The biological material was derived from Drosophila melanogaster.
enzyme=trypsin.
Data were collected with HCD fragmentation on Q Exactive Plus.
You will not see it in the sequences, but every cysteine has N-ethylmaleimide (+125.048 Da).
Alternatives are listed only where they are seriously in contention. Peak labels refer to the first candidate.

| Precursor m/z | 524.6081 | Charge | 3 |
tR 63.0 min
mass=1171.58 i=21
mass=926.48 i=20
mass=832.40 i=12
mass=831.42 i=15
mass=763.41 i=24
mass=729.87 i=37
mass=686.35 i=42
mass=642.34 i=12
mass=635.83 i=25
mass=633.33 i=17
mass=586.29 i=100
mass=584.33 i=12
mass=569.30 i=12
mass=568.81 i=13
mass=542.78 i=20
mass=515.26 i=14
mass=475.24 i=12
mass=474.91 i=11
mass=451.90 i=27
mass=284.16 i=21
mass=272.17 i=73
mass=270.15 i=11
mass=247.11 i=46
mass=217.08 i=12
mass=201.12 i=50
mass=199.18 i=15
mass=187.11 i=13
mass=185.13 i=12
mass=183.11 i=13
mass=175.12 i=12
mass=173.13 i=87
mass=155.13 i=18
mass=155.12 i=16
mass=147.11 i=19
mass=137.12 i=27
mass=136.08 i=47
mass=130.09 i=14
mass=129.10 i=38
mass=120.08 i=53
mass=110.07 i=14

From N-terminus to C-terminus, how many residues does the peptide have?
The peptide is 14 residues long.

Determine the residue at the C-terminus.
Arginine, i.e. R.

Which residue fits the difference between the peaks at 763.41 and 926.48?
Here the gap is 163.07, a match for tyrosine (Y) with its residue mass of 163.06.

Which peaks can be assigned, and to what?
175.12 is y1; 272.17 is y2; 763.41 is y6; 926.48 is y7; 542.78 is y9++; 1171.58 is y10; 586.29 is y10++; 635.83 is y11++; 686.35 is y12++; 729.87 is y13++; 201.12 is b2; 183.11 is b2-H2O; 284.16 is b3-H2O; 173.13 is a2; 187.11 is VS internal; 120.08 is imm F; 136.08 is imm Y

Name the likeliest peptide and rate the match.
* LSTVSSAYSFKEPR - near certain, 99%

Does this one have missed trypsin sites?
Number missed: 1, directly after K11.

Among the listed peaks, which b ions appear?
b2.

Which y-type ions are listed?
y1, y2, y6, y7, y9, y10, y11, y12 and y13.

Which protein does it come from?
Drebrin-like protein (Abp1, Q9VU84), residues 132 to 145.